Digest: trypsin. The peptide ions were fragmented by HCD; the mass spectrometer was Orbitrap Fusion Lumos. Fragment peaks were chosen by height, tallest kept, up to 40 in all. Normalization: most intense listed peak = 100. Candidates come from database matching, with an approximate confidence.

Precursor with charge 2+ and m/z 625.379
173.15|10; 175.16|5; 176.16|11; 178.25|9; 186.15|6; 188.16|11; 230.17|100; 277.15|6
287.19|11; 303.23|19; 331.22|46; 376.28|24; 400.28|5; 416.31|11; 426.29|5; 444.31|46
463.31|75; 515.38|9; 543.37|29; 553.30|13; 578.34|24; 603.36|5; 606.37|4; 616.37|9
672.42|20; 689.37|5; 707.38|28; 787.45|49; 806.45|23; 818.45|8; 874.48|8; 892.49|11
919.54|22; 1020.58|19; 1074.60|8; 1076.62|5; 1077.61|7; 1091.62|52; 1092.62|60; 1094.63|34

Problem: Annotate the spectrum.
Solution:
- y1 +K[TMT6plex], 376.28
- y2 +S, 463.31
- y3 +D, 578.34
- y4 +E, 707.38
- y5 +V, 806.45
- y6 +L, 919.54
- b1 +[TMT6plex]-T, 331.22
- b2 +L, 444.31
- b3 +V, 543.37
- b4 +E, 672.42
- b5 +D, 787.45
- b6 +S, 874.48
- y4-H2O, 689.37
- b2-H2O, 426.29
- a1, 303.23
- a2, 416.31
- a3, 515.38
- prec-H2O^2+, 616.37
- tag ion, 230.17

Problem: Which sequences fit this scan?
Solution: [TMT6plex]-TLVEDSK[TMT6plex]
Confidence: 99%
Other possibilities: none

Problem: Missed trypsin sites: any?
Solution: Zero missed sites.